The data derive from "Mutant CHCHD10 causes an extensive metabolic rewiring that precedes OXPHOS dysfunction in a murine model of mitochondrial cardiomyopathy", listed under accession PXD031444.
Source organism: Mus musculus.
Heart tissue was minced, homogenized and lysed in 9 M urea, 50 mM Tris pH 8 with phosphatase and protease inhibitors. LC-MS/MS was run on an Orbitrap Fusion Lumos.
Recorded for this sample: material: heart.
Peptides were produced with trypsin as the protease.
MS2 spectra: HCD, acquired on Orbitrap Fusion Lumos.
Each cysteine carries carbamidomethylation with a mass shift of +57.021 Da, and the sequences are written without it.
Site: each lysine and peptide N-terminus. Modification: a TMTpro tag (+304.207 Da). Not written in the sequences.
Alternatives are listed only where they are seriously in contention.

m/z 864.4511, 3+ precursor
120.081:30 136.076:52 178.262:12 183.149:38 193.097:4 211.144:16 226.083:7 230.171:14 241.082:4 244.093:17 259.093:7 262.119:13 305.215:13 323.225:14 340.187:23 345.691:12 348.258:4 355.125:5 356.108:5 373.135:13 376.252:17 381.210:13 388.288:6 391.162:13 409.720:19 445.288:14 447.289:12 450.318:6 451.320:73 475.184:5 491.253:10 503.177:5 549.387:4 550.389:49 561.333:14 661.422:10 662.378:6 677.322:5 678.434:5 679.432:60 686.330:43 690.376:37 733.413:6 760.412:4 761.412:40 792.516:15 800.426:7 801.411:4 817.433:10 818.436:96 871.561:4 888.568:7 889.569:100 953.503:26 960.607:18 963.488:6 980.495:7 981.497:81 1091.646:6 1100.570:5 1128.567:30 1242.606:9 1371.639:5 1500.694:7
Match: AANEAGYFNEEMAPIEVK
Chance of being right: 99%
Formula: C103[13C]14H181N23[15N]4O36S; Precursor error: +3.1 ppm; Matched intensity: 83%; Bonds covered: 16 of 17; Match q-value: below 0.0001; Organism: Mus musculus
Marked peaks: 451.320 y1; 550.389 y2; 679.432 y3; 792.516 y4; 889.569 y5; 445.288 y5++; 960.607 y6; 1091.646 y7; 376.252 b1; 447.289 b2; 561.333 b3; 690.376 b4; 761.412 b5; 818.436 b6; 981.497 b7; 1128.567 b8; 1242.606 b9; 1500.694 b11; 661.422 y3-H2O; 871.561 y5-H2O; 800.426 b6-H2O; 801.411 b6-NH3; 963.488 b7-H2O; 348.258 a1; 662.378 a4; 733.413 a5; 953.503 a7; 1100.570 a8; 183.149 int(PI-CO); 211.144 int(PI); 226.083 int(NE-H2O); 241.082 int(EE-H2O); 244.093 int(NE); 259.093 int(EE); 262.119 int(FN); 340.187 int(PIE); 355.125 int(NEE-H2O); 373.135 int(NEE); 391.162 int(FNE); 120.081 imm. F; 136.076 imm. Y; 305.215 intact tag